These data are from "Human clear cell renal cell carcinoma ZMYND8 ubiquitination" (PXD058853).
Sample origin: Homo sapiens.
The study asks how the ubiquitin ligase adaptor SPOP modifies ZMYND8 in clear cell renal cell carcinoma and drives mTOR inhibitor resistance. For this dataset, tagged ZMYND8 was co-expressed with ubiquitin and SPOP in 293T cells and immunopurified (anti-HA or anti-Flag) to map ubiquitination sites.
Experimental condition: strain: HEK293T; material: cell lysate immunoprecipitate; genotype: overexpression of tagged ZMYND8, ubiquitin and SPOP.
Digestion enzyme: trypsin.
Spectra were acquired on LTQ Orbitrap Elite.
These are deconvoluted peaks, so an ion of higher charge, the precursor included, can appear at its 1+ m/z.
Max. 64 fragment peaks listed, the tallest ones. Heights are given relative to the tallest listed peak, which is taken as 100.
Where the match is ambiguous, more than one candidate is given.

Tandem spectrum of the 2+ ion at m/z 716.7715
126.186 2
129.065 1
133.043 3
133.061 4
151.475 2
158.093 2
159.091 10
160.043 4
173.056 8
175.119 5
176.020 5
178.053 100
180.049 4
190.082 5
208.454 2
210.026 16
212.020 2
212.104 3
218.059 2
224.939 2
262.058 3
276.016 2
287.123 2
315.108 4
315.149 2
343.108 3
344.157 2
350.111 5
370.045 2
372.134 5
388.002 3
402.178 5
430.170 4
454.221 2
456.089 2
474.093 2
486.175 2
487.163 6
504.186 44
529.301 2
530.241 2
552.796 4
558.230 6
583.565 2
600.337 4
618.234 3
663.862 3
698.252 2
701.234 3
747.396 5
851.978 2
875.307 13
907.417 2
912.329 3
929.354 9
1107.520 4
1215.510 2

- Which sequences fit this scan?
  AGDWQC[+57.0215]PNPGC[+57.0215]GN
Conf.: 99%

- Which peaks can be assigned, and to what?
  y1	133.061
y2	190.082
y3	350.111
y5	504.186
y6	618.234
y8	875.307
b2	129.065
b4	430.170
b5	558.230
b8	929.354
y2-NH3	173.056
y5-NH3	487.163
y7-NH3	698.252
b6-NH3	701.234
b8-NH3	912.329
a4	402.178
PGC[+57.0215] internal	315.108
C[+57.0215]PN internal	372.134
immonium C(cam)	133.043
immonium W	159.091

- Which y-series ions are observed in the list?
  y1, y2, y3, y5, y6 and y8.